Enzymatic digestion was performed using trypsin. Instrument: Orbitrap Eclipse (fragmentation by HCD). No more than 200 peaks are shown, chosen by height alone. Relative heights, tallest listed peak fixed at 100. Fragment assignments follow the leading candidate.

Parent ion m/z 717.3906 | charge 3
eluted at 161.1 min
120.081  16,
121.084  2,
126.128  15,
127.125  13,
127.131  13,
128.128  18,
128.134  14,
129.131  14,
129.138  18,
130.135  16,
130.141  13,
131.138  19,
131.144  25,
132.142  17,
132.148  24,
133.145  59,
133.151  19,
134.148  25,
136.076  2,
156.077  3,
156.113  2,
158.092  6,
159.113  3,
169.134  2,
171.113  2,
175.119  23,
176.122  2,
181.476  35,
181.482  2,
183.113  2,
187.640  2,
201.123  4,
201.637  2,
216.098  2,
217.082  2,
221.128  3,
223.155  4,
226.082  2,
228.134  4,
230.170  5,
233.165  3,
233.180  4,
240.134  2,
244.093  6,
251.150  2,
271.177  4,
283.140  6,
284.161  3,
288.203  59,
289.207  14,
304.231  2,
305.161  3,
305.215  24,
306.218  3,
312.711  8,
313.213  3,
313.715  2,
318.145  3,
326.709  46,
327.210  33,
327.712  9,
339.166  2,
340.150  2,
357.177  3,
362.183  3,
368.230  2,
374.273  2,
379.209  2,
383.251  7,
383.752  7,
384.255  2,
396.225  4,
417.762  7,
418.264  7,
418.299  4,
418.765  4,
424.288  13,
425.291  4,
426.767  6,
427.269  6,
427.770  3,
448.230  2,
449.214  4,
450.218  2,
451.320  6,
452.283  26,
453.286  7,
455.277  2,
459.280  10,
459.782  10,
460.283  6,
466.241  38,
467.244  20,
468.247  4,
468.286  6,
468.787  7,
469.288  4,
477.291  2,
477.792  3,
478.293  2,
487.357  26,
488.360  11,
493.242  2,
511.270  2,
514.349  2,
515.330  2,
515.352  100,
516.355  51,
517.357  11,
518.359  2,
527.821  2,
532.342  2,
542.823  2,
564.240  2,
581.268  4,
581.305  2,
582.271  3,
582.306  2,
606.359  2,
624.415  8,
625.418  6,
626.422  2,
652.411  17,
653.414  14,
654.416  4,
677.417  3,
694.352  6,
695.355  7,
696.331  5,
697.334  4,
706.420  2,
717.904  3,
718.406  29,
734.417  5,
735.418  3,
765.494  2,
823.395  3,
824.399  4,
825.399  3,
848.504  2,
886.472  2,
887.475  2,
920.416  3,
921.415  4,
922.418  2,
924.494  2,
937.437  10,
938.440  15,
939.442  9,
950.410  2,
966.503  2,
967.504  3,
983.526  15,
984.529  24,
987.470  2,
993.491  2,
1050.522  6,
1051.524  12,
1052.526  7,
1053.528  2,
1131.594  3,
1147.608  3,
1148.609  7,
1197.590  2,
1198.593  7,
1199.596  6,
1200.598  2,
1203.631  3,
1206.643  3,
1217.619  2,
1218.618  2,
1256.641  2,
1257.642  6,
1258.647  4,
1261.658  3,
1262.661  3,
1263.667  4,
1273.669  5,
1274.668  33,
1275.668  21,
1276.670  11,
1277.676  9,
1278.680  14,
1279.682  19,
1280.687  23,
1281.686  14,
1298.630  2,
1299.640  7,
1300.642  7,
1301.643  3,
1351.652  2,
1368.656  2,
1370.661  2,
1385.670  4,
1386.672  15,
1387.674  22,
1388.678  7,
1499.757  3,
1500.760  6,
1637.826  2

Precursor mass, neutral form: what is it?
The neutral mass is 2149.150 Da, from (m/z − 1.00728) × 3.

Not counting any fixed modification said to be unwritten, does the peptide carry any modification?
Yes, the peptide carries a TMTpro tag on the N-terminus.

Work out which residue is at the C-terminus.
Arginine (R)

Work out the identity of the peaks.
120.081 Imm-F, 121.084 Imm-F isotope, 126.128 reporter, 127.125 reporter, 127.131 reporter, 128.128 reporter, 128.134 reporter, 129.131 reporter, 129.138 reporter, 130.135 reporter, 130.141 reporter, 131.138 reporter, 131.144 reporter, 132.142 reporter, 132.148 reporter, 133.145 reporter, 133.151 reporter, 134.148 reporter, 158.092 y(1)-NH3, 175.119 y(1), 176.122 y(1) isotope, 305.161 y(2)-NH3, 305.215 whole tag, 306.218 whole tag isotope, 326.709 b(3)(2+), 327.210 b(3)(2+) isotope, 327.712 b(3)(2+) 2nd isotope, 339.166 y(6)-NH3(2+), 357.177 int INE, 362.183 y(3)-NH3, 374.273 a(1), 379.209 y(3), 383.251 b(4)(2+), 383.752 b(4)(2+) isotope, 384.255 b(4)(2+) 2nd isotope, 417.762 b(5)-H2O(2+), 418.264 b(5)-H2O(2+) isotope, 418.765 b(5)-H2O(2+) 2nd isotope, 426.767 b(5)(2+), 427.269 b(5)(2+) isotope, 427.770 b(5)(2+) 2nd isotope, 448.230 y(4)-H2O, 449.214 y(4)-NH3, 450.218 y(4)-NH3 isotope, 466.241 y(4), 467.244 y(4) isotope, 468.247 y(4) 2nd isotope, 468.286 b(6)-H2O(2+), 477.291 b(6)(2+), 487.357 a(2), 488.360 a(2) isotope, 515.352 b(2), 516.355 b(2) isotope, 517.357 b(2) 2nd isotope, 518.359 b(2) 3rd isotope, 564.240 y(5)-NH3, 581.268 y(5), 582.271 y(5) isotope, 624.415 a(3), 625.418 a(3) isotope, 626.422 a(3) 2nd isotope, 652.411 b(3), 653.414 b(3) isotope, 654.416 b(3) 2nd isotope, 694.352 y(6), 765.494 b(4), 823.395 y(7), 920.416 y(8)-NH3, 937.437 y(8), 1050.522 y(9), 1197.590 y(10), 1298.630 y(11), 1385.670 y(12)

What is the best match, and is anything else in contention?
#1 [TMTpro]-PLHISTFINELDSGFR | 0.99

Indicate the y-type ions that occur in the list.
y1, y3, y4, y5, y6, y7, y8, y9, y10, y11 and y12.

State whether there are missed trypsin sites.
Zero missed sites.

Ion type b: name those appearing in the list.
b2, b3, b4, b5 and b6.

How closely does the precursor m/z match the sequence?
The m/z should be 717.3904 in theory, so the error is +0.3 ppm.